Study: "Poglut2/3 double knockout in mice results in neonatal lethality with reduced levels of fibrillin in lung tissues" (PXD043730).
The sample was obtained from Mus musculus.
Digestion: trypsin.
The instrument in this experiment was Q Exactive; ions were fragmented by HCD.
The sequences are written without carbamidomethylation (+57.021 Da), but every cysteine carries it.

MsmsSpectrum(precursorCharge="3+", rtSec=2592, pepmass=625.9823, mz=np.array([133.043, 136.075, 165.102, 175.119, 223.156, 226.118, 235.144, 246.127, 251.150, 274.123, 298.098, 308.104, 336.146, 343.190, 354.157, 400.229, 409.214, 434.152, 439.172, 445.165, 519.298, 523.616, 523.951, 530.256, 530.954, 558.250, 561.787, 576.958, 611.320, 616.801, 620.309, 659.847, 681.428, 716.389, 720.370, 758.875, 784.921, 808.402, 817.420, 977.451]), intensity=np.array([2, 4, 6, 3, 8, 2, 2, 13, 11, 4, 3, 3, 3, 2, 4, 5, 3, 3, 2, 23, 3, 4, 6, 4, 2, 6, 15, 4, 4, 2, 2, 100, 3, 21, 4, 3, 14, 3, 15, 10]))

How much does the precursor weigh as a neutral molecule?
M = (m/z − 1.00728) × 3 = 1874.925 Da.

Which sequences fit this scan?
FCHLPVPQPDREPAGR
Confidence in the match: 0.99

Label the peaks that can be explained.
133.043 (imm. C(cam)); 175.119 (y1); 223.156 (int HL-28); 226.118 (int PQ); 251.150 (int HL); 298.098 (int CH); 308.104 (b2); 343.190 (y6^2+); 400.229 (y4); 445.165 (b3); 523.616 (y14^3+); 523.951 (y14^3+ isotope); 530.256 (b9-17^2+); 558.250 (b4); 561.787 (y10^2+); 576.958 (y15^3+); 611.320 (y11^2+); 620.309 (parent-17^3+); 659.847 (y12^2+); 716.389 (y13^2+); 784.921 (y14^2+)